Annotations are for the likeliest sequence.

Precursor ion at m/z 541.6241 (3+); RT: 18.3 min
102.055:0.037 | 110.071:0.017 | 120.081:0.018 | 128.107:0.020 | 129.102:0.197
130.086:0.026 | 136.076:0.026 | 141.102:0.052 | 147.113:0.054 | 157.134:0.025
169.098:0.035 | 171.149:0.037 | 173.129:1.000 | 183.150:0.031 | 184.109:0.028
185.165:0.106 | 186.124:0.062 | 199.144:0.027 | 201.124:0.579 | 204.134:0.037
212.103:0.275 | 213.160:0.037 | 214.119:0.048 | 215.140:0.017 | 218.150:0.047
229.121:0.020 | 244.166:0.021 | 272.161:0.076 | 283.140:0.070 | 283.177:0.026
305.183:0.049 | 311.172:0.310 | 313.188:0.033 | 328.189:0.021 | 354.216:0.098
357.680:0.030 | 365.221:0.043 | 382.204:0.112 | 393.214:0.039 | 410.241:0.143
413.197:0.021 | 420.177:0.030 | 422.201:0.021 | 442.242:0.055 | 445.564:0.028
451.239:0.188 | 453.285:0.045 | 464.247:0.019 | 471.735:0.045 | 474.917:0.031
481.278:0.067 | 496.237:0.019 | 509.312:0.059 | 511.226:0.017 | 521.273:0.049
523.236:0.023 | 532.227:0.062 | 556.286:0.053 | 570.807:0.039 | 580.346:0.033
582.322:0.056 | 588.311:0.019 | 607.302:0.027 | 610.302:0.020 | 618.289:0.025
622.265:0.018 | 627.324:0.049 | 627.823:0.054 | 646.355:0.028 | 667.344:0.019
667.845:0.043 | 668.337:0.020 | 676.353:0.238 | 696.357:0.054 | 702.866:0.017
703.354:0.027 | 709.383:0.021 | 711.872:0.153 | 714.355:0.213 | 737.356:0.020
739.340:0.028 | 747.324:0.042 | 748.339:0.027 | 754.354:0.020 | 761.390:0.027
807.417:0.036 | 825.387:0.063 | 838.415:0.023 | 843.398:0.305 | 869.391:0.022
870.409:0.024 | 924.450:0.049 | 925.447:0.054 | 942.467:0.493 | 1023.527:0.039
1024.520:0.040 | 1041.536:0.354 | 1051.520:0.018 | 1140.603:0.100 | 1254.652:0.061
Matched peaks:
- 102.06: E immonium
- 110.07: H immonium
- 129.10: y1-H2O
- 130.09: y1-NH3
- 141.10: internal AP-CO
- 147.11: y1
- 169.10: internal AP
- 171.15: internal VV-CO
- 173.13: a2
- 184.11: internal PN-CO
- 186.12: y2-H2O
- 199.14: internal VV
- 201.12: b2
- 204.13: y2
- 212.10: internal PN
- 214.12: internal NV
- 229.12: internal VE
- 244.17: a3
- 272.16: b3
- 283.14: internal APN
- 305.18: y3
- 311.17: internal PNV
- 313.19: internal NVV
- 328.19: internal VVE
- 357.68: y7^2+
- 410.24: internal PNVV
- 413.20: y8-H2O^2+
- 422.20: y8^2+
- 442.24: y4
- 451.24: y13^3+
- 471.74: y9^2+
- 474.92: y14^3+
- 509.31: internal PNVVV
- 521.27: y10^2+
- 556.29: y5
- 570.81: y11^2+
- 582.32: b6
- 610.30: y6-NH3
- 627.32: y6
- 627.82: y12^2+
- 667.34: y13-H2O^2+
- 667.85: y13-NH3^2+
- 676.35: y13^2+
- 702.87: y14-H2O^2+
- 703.35: y14-NH3^2+
- 711.87: y14^2+
- 714.36: y7
- 825.39: y8-H2O
- 843.40: y8
- 924.45: y9-H2O
- 925.45: y9-NH3
- 942.47: y9
- 1023.53: y10-H2O
- 1041.54: y10
- 1140.60: y11
- 1254.65: y12
Leading candidate: SLAPNVVVESANHTGK
Match confidence: very strong
Mods: none
Theoretical neutral mass: 1621.8424 Da
Share of listed intensity explained: 80%
Observed mass: 1621.850 Da
Residues whose order the peaks leave open: S1-L2

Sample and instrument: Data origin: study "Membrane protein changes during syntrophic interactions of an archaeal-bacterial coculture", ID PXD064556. Species in the dataset: Nitratidesulfovibrio vulgaris str. Hildenborough and Methanococcus maripaludis S2. Recorded for this sample: treatment: monoculture; material: whole cells; medium: CCMA medium, anaerobic, 37 °C; time: stationary phase. The protein sample was treated with trypsin for digestion. Fragmentation: HCD; instrument: Orbitrap Exploris 480.